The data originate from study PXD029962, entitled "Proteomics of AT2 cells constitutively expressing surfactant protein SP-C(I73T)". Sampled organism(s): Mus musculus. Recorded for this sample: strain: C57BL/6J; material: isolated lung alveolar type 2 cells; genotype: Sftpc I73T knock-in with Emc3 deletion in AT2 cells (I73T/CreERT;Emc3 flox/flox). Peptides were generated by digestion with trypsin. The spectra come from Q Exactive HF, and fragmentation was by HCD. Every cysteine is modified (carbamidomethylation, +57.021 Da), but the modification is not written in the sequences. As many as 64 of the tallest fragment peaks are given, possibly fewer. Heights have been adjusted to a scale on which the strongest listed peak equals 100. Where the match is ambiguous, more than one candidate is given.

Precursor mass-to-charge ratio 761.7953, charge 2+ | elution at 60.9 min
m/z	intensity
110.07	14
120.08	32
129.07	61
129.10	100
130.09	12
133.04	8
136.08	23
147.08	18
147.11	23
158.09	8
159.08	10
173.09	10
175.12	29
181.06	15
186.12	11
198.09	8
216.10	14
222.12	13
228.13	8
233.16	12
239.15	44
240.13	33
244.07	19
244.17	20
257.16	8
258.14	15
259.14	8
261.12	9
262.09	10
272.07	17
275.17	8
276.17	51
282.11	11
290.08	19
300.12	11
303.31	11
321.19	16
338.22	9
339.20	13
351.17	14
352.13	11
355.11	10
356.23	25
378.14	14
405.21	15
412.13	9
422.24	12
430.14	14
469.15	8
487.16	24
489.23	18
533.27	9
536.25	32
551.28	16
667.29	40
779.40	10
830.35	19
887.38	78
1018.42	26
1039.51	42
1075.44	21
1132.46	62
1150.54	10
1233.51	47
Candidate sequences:
#1 ECTGGMGYMMETR	99%
Calculated monoisotopic mass: 1521.5720 Da | Error: +2.6 ppm | Matched intensity: 44% | Bond coverage: 11 of 12 | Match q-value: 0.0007 | Protein match: Acyl-coenzyme A oxidase-like protein (Acoxl, Q9DBS4) | Species: Mus musculus | Order taken from the database: E1-C2
Identified fragments:
887.38,y7
1132.46,y10
276.17,y2
1233.51,y11
667.29,y5
536.25,y4
175.12,y1
1018.42,y8
487.16,b5-H2O
136.08,Y immonium
1075.44,y9
290.08,b2
830.35,y6
272.07,b2-H2O
405.21,y3
216.10,internal TGG
430.14,b4-H2O
352.13,internal MGY
262.09,a2
159.08,internal TG
198.09,internal TGG-H2O
133.04,C(cam) immonium
158.09,y1-NH3
259.14,y2-NH3